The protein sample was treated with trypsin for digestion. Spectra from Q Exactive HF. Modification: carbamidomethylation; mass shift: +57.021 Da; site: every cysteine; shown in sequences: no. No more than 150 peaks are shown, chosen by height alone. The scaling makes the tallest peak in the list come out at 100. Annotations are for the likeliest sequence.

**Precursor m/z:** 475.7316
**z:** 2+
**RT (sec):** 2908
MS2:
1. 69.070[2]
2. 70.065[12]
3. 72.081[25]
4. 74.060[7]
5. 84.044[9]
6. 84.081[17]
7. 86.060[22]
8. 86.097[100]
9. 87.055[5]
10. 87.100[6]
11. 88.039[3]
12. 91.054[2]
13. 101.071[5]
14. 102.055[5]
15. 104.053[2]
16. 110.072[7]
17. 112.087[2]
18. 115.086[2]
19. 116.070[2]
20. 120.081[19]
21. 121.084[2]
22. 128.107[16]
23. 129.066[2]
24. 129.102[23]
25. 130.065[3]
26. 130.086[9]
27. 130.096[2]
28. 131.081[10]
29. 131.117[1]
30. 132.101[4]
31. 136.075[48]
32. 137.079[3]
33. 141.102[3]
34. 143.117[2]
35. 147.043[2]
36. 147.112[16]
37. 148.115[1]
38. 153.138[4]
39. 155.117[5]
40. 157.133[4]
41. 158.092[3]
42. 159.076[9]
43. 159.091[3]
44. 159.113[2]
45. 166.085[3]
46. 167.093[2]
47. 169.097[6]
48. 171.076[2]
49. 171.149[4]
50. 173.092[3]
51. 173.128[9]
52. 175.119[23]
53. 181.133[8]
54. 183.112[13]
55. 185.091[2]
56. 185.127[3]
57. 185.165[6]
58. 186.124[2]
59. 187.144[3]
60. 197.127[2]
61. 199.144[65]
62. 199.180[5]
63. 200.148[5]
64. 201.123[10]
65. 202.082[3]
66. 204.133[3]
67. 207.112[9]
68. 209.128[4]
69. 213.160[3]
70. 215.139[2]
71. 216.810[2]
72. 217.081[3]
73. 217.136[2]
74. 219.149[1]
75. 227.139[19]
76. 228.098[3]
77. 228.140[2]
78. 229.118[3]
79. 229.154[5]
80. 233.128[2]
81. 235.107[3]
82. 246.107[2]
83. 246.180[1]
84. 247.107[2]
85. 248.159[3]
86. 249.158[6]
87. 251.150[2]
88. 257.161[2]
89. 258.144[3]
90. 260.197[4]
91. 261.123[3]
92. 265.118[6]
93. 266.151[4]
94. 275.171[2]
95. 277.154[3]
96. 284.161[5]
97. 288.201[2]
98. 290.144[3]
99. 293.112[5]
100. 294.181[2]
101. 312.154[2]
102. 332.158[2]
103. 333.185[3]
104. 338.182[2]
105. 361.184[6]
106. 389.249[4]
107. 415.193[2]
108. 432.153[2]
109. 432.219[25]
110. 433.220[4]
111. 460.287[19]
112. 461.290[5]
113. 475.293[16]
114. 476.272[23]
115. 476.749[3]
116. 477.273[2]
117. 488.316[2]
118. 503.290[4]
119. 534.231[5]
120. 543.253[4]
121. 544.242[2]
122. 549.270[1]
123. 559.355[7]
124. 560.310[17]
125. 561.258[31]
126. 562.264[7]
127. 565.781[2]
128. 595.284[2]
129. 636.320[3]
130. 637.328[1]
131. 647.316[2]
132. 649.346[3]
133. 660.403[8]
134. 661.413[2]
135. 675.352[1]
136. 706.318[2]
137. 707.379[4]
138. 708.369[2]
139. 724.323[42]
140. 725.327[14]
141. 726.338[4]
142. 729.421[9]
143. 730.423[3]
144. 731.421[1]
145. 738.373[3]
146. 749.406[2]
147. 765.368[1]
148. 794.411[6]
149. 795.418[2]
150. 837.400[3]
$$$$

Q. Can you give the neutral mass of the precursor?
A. Multiplying (m/z − 1.00728) by 2 gives a neutral mass of 949.449 Da.

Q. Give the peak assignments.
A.
175.119: y1 +R
361.184: y3 +GE
432.219: y4 +A
561.258: y5 +E
724.323: y6 +Y
837.400: y7 +L
227.139: b2 +(ac)-AL
647.316: b6
158.092: y1-NH3
415.193: y4-NH3
543.253: y5-H2O
544.242: y5-NH3
706.318: y6-H2O
209.128: b2-H2O
86.060: a1
199.144: a2
101.071: AG-CO internal
129.066: AG internal
249.158: LY-CO internal
265.118: YE-CO internal
277.154: LY internal
293.112: YE internal
84.044: imm(E-H2O)
86.097: imm(L/I)
102.055: imm(E)
112.087: imm(R-NH3)
136.075: imm(Y)
87.100: imm(L/I) isotope
137.079: imm(Y) isotope
200.148: a2 isotope
228.140: b2 isotope
433.220: y4 isotope
562.264: y5 isotope
725.327: y6 isotope

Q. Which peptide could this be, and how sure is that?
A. (ac)-ALYEAGER - 85%; or none of these - 15%

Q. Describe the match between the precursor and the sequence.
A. Expected m/z 475.7325; deviation -2.0 ppm.